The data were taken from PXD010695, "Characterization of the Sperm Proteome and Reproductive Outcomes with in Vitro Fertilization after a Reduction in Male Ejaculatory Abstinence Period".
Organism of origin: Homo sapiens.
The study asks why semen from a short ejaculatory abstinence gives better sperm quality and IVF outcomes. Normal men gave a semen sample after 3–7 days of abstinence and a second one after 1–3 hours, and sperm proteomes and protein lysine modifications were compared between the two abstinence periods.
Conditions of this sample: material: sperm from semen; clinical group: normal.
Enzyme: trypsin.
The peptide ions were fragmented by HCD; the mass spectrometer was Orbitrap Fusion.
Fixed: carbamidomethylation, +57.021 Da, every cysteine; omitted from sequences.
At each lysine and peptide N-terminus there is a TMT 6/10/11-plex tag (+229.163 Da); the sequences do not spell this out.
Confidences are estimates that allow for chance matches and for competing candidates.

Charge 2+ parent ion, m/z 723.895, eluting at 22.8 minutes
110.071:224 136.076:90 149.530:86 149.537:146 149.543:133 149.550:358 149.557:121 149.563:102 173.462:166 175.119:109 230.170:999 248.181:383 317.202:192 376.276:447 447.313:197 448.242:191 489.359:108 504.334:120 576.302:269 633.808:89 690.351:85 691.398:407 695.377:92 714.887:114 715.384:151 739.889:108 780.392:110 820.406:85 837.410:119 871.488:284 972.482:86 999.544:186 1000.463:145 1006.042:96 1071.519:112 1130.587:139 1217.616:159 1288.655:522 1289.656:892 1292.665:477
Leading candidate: SMQFGGYAK, probability 99%
Formula: C60[13C]8H105N13[15N]2O17S | Calculated mass: 1445.7743 Da | Matched intensity: 40% | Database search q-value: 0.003 | Species: Homo sapiens | Neutral mass: 1445.775 Da | Order taken from the database: F4-G5
What each peak is:
110.071 224 none
136.076 90 immonium Y
149.530 86 none
149.537 146 none
149.543 133 none
149.550 358 none
149.557 121 none
149.563 102 none
173.462 166 none
175.119 109 none
230.170 999 whole tag
248.181 383 none
317.202 192 b(1)
376.276 447 y(1)
447.313 197 y(2)
448.242 191 b(2)
489.359 108 none
504.334 120 none
576.302 269 b(3)
633.808 89 none
690.351 85 none
691.398 407 none
695.377 92 none
714.887 114 parent-18^2
715.384 151 parent-17^2
739.889 108 none
780.392 110 b(5)
820.406 85 none
837.410 119 b(6)
871.488 284 y(6)
972.482 86 none
999.544 186 y(7)
1000.463 145 none
1006.042 96 none
1071.519 112 b(8)
1130.587 139 y(8)
1217.616 159 none
1288.655 522 none
1289.656 892 none
1292.665 477 none